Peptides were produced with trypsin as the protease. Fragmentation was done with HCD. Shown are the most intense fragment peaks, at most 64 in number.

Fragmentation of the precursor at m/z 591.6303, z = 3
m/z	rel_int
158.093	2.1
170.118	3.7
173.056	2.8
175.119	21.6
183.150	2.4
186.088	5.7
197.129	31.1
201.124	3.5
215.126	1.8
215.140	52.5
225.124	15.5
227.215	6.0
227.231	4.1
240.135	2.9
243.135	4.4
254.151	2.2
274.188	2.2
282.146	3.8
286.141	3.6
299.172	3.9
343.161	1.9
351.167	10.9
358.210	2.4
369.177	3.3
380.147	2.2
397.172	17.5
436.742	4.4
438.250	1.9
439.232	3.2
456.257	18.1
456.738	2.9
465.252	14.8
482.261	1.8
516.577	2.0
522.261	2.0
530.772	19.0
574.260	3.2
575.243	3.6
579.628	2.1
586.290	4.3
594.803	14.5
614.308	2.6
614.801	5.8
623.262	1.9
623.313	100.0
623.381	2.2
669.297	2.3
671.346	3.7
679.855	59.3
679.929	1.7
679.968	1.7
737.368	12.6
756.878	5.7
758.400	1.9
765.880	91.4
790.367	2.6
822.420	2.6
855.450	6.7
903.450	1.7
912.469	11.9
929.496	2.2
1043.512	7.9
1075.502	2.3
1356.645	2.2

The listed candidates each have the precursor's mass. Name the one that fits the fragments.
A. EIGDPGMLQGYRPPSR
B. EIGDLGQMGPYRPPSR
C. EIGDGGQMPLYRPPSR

Final answer: B, EIGDLGQMGPYRPPSR.

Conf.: 99%
Annotation: y1-NH3 at 158.093; int(GD) at 173.056; y1 at 175.119; int(GQ) at 186.088; a2 at 215.140; b2-H2O at 225.124; b2 at 243.135; b3-H2O at 282.146; int(IGD) at 286.141; int(LGQ) at 299.172; int(GDLG) at 343.161; b4-H2O at 397.172; y7^2 at 436.742; y4-H2O at 438.250; y4-NH3 at 439.232; y4 at 456.257; y8-NH3^2 at 456.738; y8^2 at 465.252; y9-NH3^2 at 522.261; y9^2 at 530.772; y10-NH3^2 at 586.290; y10^2 at 594.803; y11-H2O^2 at 614.308; y11-NH3^2 at 614.801; y11^2 at 623.313; y12-NH3^2 at 671.346; y12^2 at 679.855; y13^2 at 737.368; y14-H2O^2 at 756.878; y6-NH3 at 758.400; y14^2 at 765.880; y15^2 at 822.420; y7-NH3 at 855.450; y8-NH3 at 912.469; y8 at 929.496; y9-NH3 at 1043.512